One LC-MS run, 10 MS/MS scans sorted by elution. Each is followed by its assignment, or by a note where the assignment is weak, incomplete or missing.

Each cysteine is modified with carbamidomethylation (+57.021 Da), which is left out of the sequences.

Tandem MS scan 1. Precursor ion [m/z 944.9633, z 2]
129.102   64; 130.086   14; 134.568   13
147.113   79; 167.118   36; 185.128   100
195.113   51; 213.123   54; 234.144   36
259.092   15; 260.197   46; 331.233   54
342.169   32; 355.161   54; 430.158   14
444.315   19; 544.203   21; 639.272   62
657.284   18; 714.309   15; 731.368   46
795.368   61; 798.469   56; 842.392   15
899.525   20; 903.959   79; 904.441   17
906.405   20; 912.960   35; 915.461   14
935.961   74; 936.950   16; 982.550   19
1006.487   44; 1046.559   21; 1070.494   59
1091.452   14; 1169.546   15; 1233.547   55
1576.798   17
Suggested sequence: (+42.01)-AVEEEDKM(+15.99)TPEQLAIK
P(correct): 85%
Calculated monoisotopic mass: 1887.9136 Da; Organism: Homo sapiens
Assigned peaks: 147.113 [y(1)], 260.197 [y(2)], 331.233 [y(3)], 444.315 [y(4)], 798.469 [y(7)], 899.525 [y(8)], 1046.559 [y(9)], 213.123 [b(2)], 342.169 [b(3)], 1091.452 [b(9)], 129.102 [y(1)-H2O], 130.086 [y(1)-NH3], 982.550 [y(9)-CH4SO], 195.113 [b(2)-H2O], 714.309 [b(12)-H2O²⁺], 185.128 [a(2)], 912.960 [precursor-CH4SO²⁺], 935.961 [precursor-H2O²⁺], 259.092 [int(EE)], 355.161 [int(PEQ)]

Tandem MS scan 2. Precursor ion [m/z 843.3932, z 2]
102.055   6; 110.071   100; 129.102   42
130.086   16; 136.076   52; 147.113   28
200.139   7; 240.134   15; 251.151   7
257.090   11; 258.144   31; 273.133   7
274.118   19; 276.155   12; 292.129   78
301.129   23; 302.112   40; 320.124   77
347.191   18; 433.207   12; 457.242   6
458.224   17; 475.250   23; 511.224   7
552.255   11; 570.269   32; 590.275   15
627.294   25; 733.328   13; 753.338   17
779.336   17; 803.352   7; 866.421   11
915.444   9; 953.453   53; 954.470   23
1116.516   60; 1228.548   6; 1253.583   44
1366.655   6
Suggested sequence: (+42.01)-NYLHYSLYDQAEK
P(correct): 90%
Calculated monoisotopic mass: 1684.7733 Da; Organism: Homo sapiens
Assigned peaks: 147.113 [y(1)], 276.155 [y(2)], 347.191 [y(3)], 475.250 [y(4)], 590.275 [y(5)], 753.338 [y(6)], 866.421 [y(7)], 953.453 [y(8)], 1116.516 [y(9)], 1253.583 [y(10)], 627.294 [y(10)²⁺], 1366.655 [y(11)], 320.124 [b(2)], 433.207 [b(3)], 570.269 [b(4)], 733.328 [b(5)], 129.102 [y(1)-H2O], 130.086 [y(1)-NH3], 258.144 [y(2)-H2O], 457.242 [y(4)-H2O], 458.224 [y(4)-NH3], 302.112 [b(2)-H2O], 552.255 [b(4)-H2O], 915.444 [b(7)-H2O], 292.129 [a(2)], 251.151 [int(LH)], 273.133 [int(HY-CO)], 301.129 [int(HY)], 102.055 [imm E], 110.071 [imm H], 136.076 [imm Y]

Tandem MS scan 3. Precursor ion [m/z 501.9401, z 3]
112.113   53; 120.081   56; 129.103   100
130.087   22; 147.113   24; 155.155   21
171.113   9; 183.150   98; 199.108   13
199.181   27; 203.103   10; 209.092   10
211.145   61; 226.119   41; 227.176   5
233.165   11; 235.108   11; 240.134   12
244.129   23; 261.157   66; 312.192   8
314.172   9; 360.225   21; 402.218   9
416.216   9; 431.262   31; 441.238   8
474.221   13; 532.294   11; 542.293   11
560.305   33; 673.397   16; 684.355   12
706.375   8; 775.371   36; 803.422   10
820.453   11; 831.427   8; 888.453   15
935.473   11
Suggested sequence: (+26.02)-IATEKDFLEAVNK
P(correct): 85%
Calculated monoisotopic mass: 1502.7981 Da; Organism: Homo sapiens
Assigned peaks: 147.113 [y(1)], 261.157 [y(2)], 360.225 [y(3)], 431.262 [y(4)], 560.305 [y(5)], 820.453 [y(7)], 532.294 [y(9)²⁺], 211.145 [b(2)], 312.192 [b(3)], 441.238 [b(4)], 684.355 [b(6)], 831.427 [b(7)], 416.216 [b(7)²⁺], 129.103 [y(1)-H2O], 130.087 [y(1)-NH3], 244.129 [y(2)-NH3], 542.293 [y(5)-H2O], 402.218 [y(7)-NH3²⁺], 112.113 [a(1)], 183.150 [a(2)], 171.113 [int(AV)], 314.172 [int(LEA)], 474.221 [int(TEKD)], 120.081 [imm F]

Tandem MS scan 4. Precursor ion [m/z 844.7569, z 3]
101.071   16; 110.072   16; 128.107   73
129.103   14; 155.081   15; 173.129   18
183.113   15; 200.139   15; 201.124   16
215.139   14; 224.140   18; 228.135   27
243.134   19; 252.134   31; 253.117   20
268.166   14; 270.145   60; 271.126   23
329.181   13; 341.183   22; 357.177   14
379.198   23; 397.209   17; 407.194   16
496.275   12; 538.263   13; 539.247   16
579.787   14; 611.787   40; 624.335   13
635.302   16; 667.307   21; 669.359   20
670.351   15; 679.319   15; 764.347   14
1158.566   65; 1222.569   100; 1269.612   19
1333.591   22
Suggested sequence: (+42.01)-LNATNIELATVQPGQNFHM(+15.99)FTK
P(correct): 35%
Assigned peaks: 679.319 [y(5)], 1222.569 [y(10)], 611.787 [y(10)²⁺], 270.145 [b(2)], 341.183 [b(3)], 669.359 [b(6)], 129.103 [y(1)-H2O], 1158.566 [y(10)-CH4SO], 579.787 [y(10)-CH4SO²⁺], 1333.591 [y(11)-NH3], 667.307 [y(11)-NH3²⁺], 252.134 [b(2)-H2O], 253.117 [b(2)-NH3], 538.263 [b(5)-H2O], 539.247 [b(5)-NH3], 128.107 [a(1)], 155.081 [int(PG)], 173.129 [int(TV-CO)], 183.113 [int(TV-H2O)], 200.139 [int(NI-CO)], 201.124 [int(TV)], 215.139 [int(IE-CO)], 228.135 [int(NI)], 243.134 [int(IE)], 329.181 [int(TNI)], 357.177 [int(NIE)], 101.071 [imm Q], 110.072 [imm H]

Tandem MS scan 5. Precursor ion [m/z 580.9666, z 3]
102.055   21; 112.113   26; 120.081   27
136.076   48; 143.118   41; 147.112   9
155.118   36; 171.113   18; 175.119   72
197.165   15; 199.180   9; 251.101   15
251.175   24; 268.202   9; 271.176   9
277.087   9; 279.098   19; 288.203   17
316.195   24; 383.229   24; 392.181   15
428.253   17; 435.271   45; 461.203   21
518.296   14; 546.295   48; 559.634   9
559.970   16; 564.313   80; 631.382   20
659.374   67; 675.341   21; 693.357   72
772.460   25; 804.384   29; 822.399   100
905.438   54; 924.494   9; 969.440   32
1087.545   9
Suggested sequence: (+26.02)-IKDYLLM(+15.99)EEEFIR
P(correct): 90%
Calculated monoisotopic mass: 1739.8804 Da; Organism: Homo sapiens
Assigned peaks: 175.119 [y(1)], 288.203 [y(2)], 435.271 [y(3)], 564.313 [y(4)], 693.357 [y(5)], 822.399 [y(6)], 969.440 [y(7)], 268.202 [b(2)], 383.229 [b(3)], 546.295 [b(4)], 659.374 [b(5)], 772.460 [b(6)], 271.176 [y(2)-NH3], 675.341 [y(5)-H2O], 804.384 [y(6)-H2O], 905.438 [y(7)-CH4SO], 251.175 [b(2)-NH3], 112.113 [a(1)], 518.296 [a(4)], 631.382 [a(5)], 559.634 [precursor-CH4SO³⁺], 251.101 [int(DY-CO)], 277.087 [int(M(+15.99)E)], 279.098 [int(DY)], 392.181 [int(DYL)], 102.055 [imm E], 120.081 [imm F], 136.076 [imm Y], 559.970 [precursor-CH4SO³⁺ isotope]

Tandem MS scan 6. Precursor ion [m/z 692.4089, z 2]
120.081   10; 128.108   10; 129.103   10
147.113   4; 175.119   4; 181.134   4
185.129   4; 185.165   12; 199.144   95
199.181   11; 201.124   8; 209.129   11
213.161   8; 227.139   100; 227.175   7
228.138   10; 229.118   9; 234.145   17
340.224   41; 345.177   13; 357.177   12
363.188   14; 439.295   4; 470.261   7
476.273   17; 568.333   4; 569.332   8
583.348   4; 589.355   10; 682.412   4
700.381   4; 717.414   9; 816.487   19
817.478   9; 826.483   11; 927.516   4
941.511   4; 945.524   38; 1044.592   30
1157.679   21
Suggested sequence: (+42.01)-ALLVEVQLLESK
P(correct): 85%
Calculated monoisotopic mass: 1382.8021 Da; Organism: Homo sapiens
Assigned peaks: 147.113 [y(1)], 234.145 [y(2)], 363.188 [y(3)], 476.273 [y(4)], 589.355 [y(5)], 717.414 [y(6)], 816.487 [y(7)], 945.524 [y(8)], 1044.592 [y(9)], 1157.679 [y(10)], 227.139 [b(2)], 340.224 [b(3)], 439.295 [b(4)], 568.333 [b(5)], 129.103 [y(1)-H2O], 345.177 [y(3)-H2O], 700.381 [y(6)-NH3], 927.516 [y(8)-H2O], 209.129 [b(2)-H2O], 199.144 [a(2)], 185.165 [int(LV-CO)], 199.181 [int(LL-CO)], 201.124 [int(VE-CO)], 213.161 [int(LV)], 227.175 [int(LL)], 229.118 [int(VE)], 357.177 [int(EVQ)], 470.261 [int(EVQL)]

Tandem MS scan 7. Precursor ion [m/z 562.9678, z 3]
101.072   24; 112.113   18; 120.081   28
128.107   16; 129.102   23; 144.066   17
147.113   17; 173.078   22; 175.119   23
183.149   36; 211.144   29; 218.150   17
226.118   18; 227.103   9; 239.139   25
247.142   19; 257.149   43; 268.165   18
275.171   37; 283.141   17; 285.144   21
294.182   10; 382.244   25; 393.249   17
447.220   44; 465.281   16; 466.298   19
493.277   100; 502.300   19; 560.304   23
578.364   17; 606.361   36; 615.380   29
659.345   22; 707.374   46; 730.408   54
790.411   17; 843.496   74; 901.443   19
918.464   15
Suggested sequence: (+26.02)-LAGPQLVQM(+15.99)FIGDGAK
P(correct): 90%
Calculated monoisotopic mass: 1685.8811 Da; Organism: Homo sapiens
Assigned peaks: 147.113 [y(1)], 218.150 [y(2)], 275.171 [y(3)], 447.220 [y(5)], 560.304 [y(6)], 707.374 [y(7)], 211.144 [b(2)], 268.165 [b(3)], 493.277 [b(5)], 606.361 [b(6)], 129.102 [y(1)-H2O], 790.411 [y(8)-CH4SO], 918.464 [y(9)-CH4SO], 112.113 [a(1)], 183.149 [a(2)], 465.281 [a(5)], 578.364 [a(6)], 226.118 [int(PQ)], 283.141 [int(GPQ)], 101.072 [imm Q], 120.081 [imm F]

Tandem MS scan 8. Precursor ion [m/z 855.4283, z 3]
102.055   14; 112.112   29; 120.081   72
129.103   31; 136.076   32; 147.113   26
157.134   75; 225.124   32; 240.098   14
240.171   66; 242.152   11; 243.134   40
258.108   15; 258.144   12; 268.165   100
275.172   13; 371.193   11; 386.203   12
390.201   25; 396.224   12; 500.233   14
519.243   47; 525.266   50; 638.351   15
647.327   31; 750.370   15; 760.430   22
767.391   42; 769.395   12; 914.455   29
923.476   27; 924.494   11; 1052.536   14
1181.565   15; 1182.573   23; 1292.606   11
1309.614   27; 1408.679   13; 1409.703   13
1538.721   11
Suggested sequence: (+26.02)-LQQELEFLEVQEEYIKDEQK
P(correct): 90%
Calculated monoisotopic mass: 2563.2694 Da; Organism: Homo sapiens
Assigned peaks: 147.113 [y(1)], 275.172 [y(2)], 519.243 [y(4)], 647.327 [y(5)], 760.430 [y(6)], 923.476 [y(7)], 1052.536 [y(8)], 1181.565 [y(9)], 1309.614 [y(10)], 1408.679 [y(11)], 268.165 [b(2)], 396.224 [b(3)], 525.266 [b(4)], 638.351 [b(5)], 767.391 [b(6)], 914.455 [b(7)], 129.103 [y(1)-H2O], 258.144 [y(2)-NH3], 386.203 [y(3)-H2O], 1292.606 [y(10)-NH3], 750.370 [b(6)-NH3], 112.112 [a(1)], 240.171 [a(2)], 225.124 [int(EL-H2O)], 240.098 [int(QE-H2O)], 243.134 [int(EL)], 258.108 [int(QE)], 371.193 [int(QEL)], 390.201 [int(LEF)], 500.233 [int(QELE)], 102.055 [imm E], 120.081 [imm F], 136.076 [imm Y]

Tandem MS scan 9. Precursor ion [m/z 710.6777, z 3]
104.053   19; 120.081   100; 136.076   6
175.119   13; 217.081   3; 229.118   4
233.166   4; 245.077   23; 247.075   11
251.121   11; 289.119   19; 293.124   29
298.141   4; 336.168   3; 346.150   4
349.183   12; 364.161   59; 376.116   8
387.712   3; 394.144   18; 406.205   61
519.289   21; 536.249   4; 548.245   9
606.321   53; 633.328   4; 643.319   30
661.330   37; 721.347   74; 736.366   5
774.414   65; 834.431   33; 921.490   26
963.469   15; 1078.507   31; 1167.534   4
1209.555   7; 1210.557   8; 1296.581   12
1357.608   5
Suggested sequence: (+26.02)-EHAPSIIFMDEIDSIGSSR
P(correct): 90%
Calculated monoisotopic mass: 2129.0099 Da; Organism: Homo sapiens
Assigned peaks: 175.119 [y(1)], 349.183 [y(3)], 406.205 [y(4)], 519.289 [y(5)], 606.321 [y(6)], 721.347 [y(7)], 834.431 [y(8)], 963.469 [y(9)], 1078.507 [y(10)], 293.124 [b(2)], 364.161 [b(3)], 548.245 [b(5)], 661.330 [b(6)], 774.414 [b(7)], 387.712 [b(7)²⁺], 921.490 [b(8)], 1296.581 [b(11)], 346.150 [b(3)-H2O], 643.319 [b(6)-H2O], 336.168 [a(3)], 217.081 [int(DE-CO)], 229.118 [int(ID)], 245.077 [int(DE)], 247.075 [int(MD)], 376.116 [int(MDE)], 394.144 [int(FMD)], 104.053 [imm M], 120.081 [imm F]

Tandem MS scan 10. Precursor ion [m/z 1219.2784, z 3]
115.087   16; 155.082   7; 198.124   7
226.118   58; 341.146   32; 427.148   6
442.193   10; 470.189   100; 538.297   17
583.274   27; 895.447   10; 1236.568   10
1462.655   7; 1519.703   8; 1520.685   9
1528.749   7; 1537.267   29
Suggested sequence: (+26.02)-AQDEIPALSVSRPQTGLSFLGPEPEDLEDLYSR
P(correct): 40%
Assigned peaks: 538.297 [y(4)], 895.447 [y(7)], 1236.568 [y(10)], 1462.655 [y(12)], 1519.703 [y(13)], 1537.267 [y(28)²⁺], 226.118 [b(2)], 341.146 [b(3)], 470.189 [b(4)], 583.274 [b(5)], 1528.749 [y(28)-NH3²⁺], 198.124 [a(2)], 442.193 [a(4)], 155.082 [int(GP)]

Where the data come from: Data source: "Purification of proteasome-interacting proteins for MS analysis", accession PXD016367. Sample organism: Homo sapiens. Experimental condition: strain: HCT116; material: cells; genotype: PSMD6-EGFP-3xFLAG knock-in (homozygous); treatment: formaldehyde cross-linking 0.2%; extract: anti-FLAG pull-down, FLAG peptide elution. Cleaved with trypsin. Instrument and fragmentation method: Q Exactive, HCD.